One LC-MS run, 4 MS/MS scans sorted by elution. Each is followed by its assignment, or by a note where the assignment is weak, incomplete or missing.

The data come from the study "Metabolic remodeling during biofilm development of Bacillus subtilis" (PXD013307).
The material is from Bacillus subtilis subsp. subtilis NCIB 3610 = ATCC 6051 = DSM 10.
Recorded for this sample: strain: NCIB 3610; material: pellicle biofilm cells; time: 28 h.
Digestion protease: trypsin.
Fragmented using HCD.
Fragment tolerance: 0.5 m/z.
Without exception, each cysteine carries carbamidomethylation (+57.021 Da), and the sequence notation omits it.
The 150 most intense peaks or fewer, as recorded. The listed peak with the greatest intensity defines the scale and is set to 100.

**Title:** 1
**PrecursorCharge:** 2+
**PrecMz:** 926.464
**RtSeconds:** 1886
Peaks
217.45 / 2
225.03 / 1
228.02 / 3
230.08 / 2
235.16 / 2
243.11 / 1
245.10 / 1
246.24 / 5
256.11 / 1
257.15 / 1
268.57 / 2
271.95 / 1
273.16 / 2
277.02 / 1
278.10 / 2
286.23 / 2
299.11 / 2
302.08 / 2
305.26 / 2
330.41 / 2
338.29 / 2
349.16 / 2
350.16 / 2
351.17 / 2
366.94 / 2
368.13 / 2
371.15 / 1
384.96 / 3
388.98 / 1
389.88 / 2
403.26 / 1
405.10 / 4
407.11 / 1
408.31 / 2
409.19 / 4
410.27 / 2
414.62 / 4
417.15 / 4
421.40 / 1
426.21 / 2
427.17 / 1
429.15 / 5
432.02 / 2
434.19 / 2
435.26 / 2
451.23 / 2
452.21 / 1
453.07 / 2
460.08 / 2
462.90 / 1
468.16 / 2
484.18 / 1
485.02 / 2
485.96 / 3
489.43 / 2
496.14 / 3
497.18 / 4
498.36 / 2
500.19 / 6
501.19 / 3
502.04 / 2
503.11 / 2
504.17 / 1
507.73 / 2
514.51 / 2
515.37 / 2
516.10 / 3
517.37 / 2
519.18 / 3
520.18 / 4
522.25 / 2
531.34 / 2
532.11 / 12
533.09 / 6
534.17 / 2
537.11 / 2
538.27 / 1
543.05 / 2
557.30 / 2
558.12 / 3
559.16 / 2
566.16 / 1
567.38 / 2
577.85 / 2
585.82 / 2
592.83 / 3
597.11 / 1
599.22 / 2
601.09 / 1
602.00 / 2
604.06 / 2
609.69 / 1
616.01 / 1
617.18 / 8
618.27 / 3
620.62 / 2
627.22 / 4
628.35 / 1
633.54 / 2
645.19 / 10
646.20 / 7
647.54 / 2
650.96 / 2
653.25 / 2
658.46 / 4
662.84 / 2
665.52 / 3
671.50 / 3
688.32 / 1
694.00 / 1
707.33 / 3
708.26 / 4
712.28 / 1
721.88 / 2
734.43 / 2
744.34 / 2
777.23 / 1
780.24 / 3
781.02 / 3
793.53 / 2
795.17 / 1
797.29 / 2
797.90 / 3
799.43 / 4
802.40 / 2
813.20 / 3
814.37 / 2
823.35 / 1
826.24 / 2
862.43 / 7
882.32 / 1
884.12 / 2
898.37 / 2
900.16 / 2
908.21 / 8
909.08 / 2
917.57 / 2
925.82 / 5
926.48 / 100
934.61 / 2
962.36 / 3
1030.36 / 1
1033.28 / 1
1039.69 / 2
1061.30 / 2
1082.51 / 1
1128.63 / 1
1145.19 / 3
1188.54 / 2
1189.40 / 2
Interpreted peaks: 245.10 [a3], 246.24 [y2], 256.11 [b3-NH3], 273.16 [b3], 409.19 [y3], 417.15 [b5], 532.11 [b6], 537.11 [y4], 627.22 [b7-H2O], 628.35 [b7-H2O M+1], 645.19 [b7], 707.33 [y6]
Rank 1: KGSGSDIPASEDGLQYVK at M+1
Certainty: 0.99
Other candidates: none
Stretches of unproven order: K1-S3, G4-S5, P8-D12, G13-L14, V17-K18

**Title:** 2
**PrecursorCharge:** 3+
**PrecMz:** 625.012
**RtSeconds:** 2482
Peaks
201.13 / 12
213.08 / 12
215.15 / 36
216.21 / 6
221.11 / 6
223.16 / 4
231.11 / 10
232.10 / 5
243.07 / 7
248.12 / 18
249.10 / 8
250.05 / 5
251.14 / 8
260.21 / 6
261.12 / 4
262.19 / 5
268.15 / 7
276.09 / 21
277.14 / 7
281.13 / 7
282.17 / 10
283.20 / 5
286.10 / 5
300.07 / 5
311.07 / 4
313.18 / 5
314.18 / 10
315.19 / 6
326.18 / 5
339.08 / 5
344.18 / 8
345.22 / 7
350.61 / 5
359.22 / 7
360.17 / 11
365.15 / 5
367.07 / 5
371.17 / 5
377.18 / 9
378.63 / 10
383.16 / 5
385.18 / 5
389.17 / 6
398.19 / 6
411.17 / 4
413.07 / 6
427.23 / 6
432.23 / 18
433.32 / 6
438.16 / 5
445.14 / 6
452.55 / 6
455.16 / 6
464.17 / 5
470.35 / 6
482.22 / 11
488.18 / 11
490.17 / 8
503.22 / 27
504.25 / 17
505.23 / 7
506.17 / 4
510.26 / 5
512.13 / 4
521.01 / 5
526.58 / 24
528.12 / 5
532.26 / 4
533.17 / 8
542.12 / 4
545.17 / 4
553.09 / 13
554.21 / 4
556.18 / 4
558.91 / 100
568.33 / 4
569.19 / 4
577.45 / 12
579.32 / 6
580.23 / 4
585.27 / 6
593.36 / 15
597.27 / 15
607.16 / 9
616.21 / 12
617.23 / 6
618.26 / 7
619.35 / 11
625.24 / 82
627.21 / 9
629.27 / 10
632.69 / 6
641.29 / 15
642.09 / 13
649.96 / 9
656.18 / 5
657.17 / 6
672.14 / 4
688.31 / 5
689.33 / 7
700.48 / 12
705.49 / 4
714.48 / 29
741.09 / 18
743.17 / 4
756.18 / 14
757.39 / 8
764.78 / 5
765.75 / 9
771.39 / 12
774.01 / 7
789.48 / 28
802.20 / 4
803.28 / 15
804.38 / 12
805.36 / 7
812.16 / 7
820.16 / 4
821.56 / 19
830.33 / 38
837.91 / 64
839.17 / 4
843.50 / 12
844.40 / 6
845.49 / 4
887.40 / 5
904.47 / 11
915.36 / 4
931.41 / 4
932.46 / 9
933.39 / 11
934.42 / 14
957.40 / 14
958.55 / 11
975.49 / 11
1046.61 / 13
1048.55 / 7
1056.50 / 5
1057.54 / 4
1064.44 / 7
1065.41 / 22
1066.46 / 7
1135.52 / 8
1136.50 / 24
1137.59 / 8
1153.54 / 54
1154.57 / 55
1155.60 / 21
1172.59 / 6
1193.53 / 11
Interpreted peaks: no ion series assigned
Rank 1: no confident match

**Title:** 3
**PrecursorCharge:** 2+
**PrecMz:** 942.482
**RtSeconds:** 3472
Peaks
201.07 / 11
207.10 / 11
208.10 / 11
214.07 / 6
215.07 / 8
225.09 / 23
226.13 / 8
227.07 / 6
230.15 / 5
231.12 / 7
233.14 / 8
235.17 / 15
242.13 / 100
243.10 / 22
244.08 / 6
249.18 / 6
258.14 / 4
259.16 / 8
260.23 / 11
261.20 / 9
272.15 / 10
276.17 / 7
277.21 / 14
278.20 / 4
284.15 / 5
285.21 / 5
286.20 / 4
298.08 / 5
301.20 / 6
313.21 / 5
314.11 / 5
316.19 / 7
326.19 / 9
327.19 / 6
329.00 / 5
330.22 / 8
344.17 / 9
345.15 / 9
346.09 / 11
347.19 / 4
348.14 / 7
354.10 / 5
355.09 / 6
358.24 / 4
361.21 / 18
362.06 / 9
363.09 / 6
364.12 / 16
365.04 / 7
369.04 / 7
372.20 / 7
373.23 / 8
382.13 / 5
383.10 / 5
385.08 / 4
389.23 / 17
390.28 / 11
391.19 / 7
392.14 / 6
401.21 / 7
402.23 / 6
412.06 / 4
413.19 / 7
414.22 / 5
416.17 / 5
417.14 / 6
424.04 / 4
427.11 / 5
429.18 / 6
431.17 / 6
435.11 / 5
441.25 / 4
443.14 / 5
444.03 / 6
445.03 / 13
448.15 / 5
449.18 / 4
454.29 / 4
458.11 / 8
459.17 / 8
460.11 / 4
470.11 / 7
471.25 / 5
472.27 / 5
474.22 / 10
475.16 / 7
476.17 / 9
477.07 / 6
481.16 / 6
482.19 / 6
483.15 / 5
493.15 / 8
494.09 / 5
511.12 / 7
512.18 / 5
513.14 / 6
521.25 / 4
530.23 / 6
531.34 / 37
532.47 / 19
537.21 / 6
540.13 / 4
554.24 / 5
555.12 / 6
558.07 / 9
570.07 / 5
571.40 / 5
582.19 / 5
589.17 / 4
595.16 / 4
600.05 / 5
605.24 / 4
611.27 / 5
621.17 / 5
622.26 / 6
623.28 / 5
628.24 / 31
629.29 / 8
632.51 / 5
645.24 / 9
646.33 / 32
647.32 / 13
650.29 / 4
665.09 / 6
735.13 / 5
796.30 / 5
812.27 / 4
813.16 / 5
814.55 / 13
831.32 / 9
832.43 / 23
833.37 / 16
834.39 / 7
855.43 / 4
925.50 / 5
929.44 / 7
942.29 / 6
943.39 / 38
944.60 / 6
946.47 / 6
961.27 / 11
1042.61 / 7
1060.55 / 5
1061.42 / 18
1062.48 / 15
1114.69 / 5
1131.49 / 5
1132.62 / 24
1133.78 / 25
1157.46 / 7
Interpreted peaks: 225.09 [b2-NH3], 242.13 [b2], 260.23 [y2], 344.17 [y3-NH3], 361.21 [y3 or a3], 372.20 [b3-NH3], 389.23 [b3], 474.22 [y4], 476.17 [b4], 531.34 [y5], 605.24 [b5-H2O], 646.33 [y6], 647.32 [y6 M+1], 832.43 [y7], 833.37 [y7 M+1], 1061.42 [y9], 1062.48 [y9 M+1], 1132.62 [y10]
Rank 1: LQFSFEATQWN[+0.9840]GLTIK
Certainty: 0.95
Other candidates: none
Stretches of unproven order: L1-Q2, F5-E6, T8-Q9, L13-T14, I15-K16

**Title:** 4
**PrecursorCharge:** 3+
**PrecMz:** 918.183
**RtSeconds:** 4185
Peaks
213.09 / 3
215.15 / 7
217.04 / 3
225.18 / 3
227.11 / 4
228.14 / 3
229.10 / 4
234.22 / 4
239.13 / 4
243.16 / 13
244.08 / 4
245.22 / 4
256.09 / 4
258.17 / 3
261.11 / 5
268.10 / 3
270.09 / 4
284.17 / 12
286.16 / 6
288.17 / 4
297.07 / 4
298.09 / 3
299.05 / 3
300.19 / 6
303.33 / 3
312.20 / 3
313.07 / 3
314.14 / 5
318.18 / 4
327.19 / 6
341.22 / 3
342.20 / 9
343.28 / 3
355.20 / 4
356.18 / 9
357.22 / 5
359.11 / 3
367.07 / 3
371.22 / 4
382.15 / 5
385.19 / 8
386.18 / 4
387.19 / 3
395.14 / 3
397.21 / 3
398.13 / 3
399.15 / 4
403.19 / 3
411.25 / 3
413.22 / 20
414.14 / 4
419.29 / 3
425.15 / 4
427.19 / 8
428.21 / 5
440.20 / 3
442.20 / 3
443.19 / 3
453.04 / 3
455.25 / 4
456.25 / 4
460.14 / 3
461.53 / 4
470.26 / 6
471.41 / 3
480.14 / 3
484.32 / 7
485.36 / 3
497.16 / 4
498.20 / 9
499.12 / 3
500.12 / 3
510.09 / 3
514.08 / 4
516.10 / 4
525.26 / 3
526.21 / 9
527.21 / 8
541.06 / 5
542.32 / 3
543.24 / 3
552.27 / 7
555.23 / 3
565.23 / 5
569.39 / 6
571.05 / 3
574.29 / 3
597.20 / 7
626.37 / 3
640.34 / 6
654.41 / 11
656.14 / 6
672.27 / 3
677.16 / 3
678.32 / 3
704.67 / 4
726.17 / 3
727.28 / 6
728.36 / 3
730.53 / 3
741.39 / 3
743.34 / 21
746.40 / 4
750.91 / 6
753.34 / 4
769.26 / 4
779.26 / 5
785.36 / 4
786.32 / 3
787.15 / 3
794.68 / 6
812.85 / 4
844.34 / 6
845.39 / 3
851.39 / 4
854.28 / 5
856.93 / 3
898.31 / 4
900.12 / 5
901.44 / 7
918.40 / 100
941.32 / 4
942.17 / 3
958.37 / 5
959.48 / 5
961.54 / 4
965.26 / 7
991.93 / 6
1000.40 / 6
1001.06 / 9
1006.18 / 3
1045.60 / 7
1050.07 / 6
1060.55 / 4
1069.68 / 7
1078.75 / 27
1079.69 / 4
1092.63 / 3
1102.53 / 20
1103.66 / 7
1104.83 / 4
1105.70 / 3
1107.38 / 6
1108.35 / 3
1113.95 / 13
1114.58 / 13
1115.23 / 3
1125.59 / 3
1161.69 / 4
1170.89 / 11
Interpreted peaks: 284.17 [b3], 288.17 [y2], 413.22 [b4], 414.14 [b4 M+1], 419.29 [y3], 526.21 [b5], 654.41 [b7], 743.34 [y6], 750.91 [y13^2], 753.34 [b8], 1050.07 [y19^2], 1078.75 [y20^2], 1102.53 [y10], 1103.66 [y10 M+1], 1113.95 [y21^2], 1170.89 [y22^2]
Rank 1: AVLELAGVADILSK[+70.0419]SLGSNTPINMIR
Certainty: 0.35
Other candidates: none